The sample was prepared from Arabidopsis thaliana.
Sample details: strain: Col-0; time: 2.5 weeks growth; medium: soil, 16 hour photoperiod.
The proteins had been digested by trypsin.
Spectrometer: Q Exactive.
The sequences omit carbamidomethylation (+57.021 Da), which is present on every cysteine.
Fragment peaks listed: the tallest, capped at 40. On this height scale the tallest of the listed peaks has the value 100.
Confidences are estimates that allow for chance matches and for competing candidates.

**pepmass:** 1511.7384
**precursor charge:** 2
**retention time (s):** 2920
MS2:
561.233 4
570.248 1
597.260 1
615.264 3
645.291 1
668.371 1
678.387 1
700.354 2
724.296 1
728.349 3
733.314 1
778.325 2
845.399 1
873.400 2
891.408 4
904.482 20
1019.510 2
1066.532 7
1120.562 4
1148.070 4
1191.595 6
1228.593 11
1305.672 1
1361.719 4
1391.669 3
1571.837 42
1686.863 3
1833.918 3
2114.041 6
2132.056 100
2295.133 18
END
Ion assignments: 678.387 is y6 | 904.482 is y8 | 1019.510 is y9 | 1120.562 is y10 | 1191.595 is y11 | 1361.719 is y13 | 1571.837 is y15 | 1686.863 is y16 | 1833.918 is y17 | 2132.056 is y21 | 1066.532 is y21^2 | 2295.133 is y22 | 1148.070 is y22^2 | 615.264 is b6 | 728.349 is b7 | 891.408 is b8 | 2114.041 is y21-H2O | 597.260 is b6-H2O | 873.400 is b8-H2O | 700.354 is a7 | 561.233 is int(PGGSFD) | 645.291 is int(PEAFAE)
Proposed sequence: GEAEDLLYPGGSFDPLGLATDPEAFAELK
Estimated confidence: very likely, 90%
Chemical formula: C137H204N30O47
Precursor error: +4.2 ppm
Intensity explained: 91%
Bond coverage: 12 of 28
Precursor neutral mass: 3021.462 Da
Specificity: one end was not made by the enzyme
Residues the ladder does not order: G1-L6, P9-S12, P15-L16, G17-L18, P22-E23, A24-K29